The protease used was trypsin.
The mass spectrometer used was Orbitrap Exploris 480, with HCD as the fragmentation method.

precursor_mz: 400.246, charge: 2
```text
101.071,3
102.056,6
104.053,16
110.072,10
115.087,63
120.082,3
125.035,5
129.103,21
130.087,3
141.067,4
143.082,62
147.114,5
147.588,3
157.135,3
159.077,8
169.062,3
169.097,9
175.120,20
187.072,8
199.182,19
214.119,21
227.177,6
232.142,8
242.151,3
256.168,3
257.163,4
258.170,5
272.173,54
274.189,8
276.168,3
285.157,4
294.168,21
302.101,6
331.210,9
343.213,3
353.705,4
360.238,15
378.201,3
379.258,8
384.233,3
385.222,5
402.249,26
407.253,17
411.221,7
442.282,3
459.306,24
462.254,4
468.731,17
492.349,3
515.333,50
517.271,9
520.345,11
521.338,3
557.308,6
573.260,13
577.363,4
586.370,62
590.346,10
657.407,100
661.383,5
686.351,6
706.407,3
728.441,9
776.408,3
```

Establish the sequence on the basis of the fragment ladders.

Since the precursor at m/z 400.246 has charge 2+, its neutral mass is 798.477 Da.

The y series is read from the C-terminus and starts from water plus a proton (19.018):
y1 175.120: +156.102 = R
y2 274.189: +99.069 = V
y3 402.249: +128.060 = Q
y4 515.333: +113.084 = L/I
y5 586.370: +71.037 = A
y6 657.407: +71.037 = A
y7 728.441: +71.034 = A
Final y -> MH+: 71.04 = A

Reading the b ions from the N-terminus, with a proton (1.007) as the start:
b2 143.082: +142.075 = possibly A + A
b3 214.119: +71.037 = A
b4 285.157: +71.038 = A

The match is AAAALQVR (calculated mass 798.471 Da). The masses do not tell L from I, so that choice is not read from the ladders.

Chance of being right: 99%
Fragment ions:
101.071	immonium Q
115.087	a2
143.082	b2
175.120	y1
214.119	b3
242.151	int LQ
256.168	int AAL
257.163	y2-NH3
258.170	y4²⁺
274.189	y2
285.157	b4
385.222	y3-NH3
402.249	y3
515.333	y4
586.370	y5
657.407	y6
728.441	y7
Another precursor seems to contribute: RHILGEDDAMVGRK [z=4] - y1 147.114, b2 294.168, y3 360.238, b3 407.253, y4 459.306, b5 577.363, y5 590.346, y6 661.383, b6 706.407, y7 776.408